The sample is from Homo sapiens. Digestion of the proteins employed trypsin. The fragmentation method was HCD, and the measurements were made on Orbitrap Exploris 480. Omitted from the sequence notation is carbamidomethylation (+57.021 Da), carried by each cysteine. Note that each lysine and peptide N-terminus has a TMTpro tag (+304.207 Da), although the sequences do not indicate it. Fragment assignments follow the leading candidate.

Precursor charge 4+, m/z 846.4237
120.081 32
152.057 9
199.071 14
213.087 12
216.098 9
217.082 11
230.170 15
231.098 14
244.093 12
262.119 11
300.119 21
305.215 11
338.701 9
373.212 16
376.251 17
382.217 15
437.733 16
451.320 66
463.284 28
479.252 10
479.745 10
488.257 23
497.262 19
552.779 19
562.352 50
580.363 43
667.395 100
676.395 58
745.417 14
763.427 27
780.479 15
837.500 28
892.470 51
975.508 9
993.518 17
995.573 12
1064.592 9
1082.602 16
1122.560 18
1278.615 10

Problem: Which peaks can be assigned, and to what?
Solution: 120.081: F immonium; 199.071: SE-H2O internal; 213.087: ET-H2O internal; 216.098: NT internal; 217.082: SE internal; 231.098: ET internal; 244.093: NE internal; 262.119: FN internal; 305.215: tag ion; 376.251: b1; 451.320: y1; 463.284: b2; 562.352: b3; 580.363: y2; 667.395: y3; 676.395: b4; 745.417: b5-H2O; 763.427: b5; 780.479: y4; 837.500: y5; 892.470: b6; 975.508: b7-H2O; 993.518: b7; 995.573: y7; 1064.592: y8-H2O; 1082.602: y8; 1122.560: b8; 1278.615: b10-H2O

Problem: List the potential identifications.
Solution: {"ASVNSETESSFNINENTTASGTGLSEK": "near certain"}

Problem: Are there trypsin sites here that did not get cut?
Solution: No missed cleavages.

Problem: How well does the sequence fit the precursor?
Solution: The calculated m/z is 846.4240, so the error is -0.4 ppm.